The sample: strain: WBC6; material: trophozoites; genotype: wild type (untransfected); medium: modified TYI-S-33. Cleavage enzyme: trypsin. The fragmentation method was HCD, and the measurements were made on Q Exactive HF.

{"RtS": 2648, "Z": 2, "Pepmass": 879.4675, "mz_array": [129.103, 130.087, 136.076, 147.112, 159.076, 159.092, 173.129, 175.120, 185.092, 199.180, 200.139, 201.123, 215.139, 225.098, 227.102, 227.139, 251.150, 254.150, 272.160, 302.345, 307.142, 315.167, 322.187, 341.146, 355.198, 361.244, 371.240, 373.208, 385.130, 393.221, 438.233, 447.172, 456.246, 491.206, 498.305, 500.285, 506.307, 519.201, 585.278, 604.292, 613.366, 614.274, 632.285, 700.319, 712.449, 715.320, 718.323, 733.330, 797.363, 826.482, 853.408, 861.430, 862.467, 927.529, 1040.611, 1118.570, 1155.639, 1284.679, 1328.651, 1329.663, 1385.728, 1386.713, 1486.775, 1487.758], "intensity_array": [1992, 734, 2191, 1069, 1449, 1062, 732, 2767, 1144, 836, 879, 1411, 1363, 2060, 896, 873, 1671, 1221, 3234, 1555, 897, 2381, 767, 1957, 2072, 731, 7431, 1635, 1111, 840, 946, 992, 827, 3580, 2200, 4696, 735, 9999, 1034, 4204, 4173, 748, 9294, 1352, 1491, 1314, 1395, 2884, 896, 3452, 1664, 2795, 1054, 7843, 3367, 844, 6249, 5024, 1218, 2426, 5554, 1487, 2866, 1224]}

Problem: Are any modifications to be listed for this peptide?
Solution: No, there is none to report.

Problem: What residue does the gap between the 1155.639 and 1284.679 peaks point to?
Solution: The interval measures 129.040 and matches glutamate (E), residue mass 129.043.

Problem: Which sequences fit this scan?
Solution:
1) TGLTTEDITNVIEPVR | 0.99

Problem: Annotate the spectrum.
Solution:
- b2, 159.076
- y1, 175.120
- int(LT), 215.139
- int(EP), 227.102
- b3-H2O, 254.150
- b3, 272.160
- int(TNV), 315.167
- b4-H2O, 355.198
- y3, 371.240
- b4, 373.208
- int(TTED), 447.172
- b5-H2O, 456.246
- y4, 500.285
- y5, 613.366
- b7-H2O, 700.319
- b7, 718.323
- y7, 826.482
- y8, 927.529
- y9, 1040.611
- y10, 1155.639
- y11, 1284.679
- y12, 1385.728
- y13, 1486.775